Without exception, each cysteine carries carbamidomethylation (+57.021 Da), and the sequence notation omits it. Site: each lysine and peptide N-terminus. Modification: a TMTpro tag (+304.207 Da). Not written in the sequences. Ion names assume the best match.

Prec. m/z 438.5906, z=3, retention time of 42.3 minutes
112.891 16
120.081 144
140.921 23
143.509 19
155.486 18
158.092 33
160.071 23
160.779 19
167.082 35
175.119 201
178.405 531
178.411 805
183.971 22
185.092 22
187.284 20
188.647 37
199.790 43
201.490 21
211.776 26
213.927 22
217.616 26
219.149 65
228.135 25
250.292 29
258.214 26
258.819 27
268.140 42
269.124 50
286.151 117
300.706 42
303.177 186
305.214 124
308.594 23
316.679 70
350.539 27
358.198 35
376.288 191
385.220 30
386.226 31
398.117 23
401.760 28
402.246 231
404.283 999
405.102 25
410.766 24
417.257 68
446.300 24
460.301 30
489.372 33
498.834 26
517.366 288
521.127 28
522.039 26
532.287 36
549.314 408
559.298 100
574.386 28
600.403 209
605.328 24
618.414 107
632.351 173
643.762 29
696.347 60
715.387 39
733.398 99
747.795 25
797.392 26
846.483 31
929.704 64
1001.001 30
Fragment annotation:
120.081: Imm-F
158.092: y1-NH3
175.119: y1
228.135: internal-VQ
286.151: y2-NH3
303.177: y2
305.214: tag ion
376.288: a1
385.220: y3-NH3
402.246: y3
404.283: b1
417.257: precursor-CH4SO³⁺
489.372: a2
517.366: b2
532.287: y4-NH3
549.314: y4
600.403: b3-H2O
618.414: b3
632.351: y5-CH4SO
696.347: y5
733.398: y6-CH4SO
797.392: y6
846.483: y7-CH4SO
ID: VITM(+15.99)FVQR
Confidence: confident, 99%
Modified residues: oxidation on M4 | Chemical formula: C53[13C]7H101N13[15N]2O15S | Calculated monoisotopic mass: 1312.7498 Da | Mass error: +0.1 ppm | Intensity explained: 58% | Bond coverage: 7 of 7 | Protein's organism: Homo sapiens | Neutral mass: 1312.750 Da | Order not shown by the fragments: none

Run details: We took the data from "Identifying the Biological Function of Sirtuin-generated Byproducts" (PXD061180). The sample derives from Homo sapiens. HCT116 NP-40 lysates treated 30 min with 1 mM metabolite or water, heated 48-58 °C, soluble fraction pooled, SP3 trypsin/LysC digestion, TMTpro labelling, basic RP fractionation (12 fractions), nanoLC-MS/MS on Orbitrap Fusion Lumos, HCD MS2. Recorded for this sample: strain: HCT116; material: cell lysate; extract: soluble fraction after 48-58 °C heat gradient; multiplexed treatments: water control, O-acetyl-ADP-ribose, ADP-ribose, nicotinamide, NAD, AMP (1 mM each). The digesting enzyme was trypsin. Spectra were acquired by HCD fragmentation; the instrument was Orbitrap Fusion Lumos.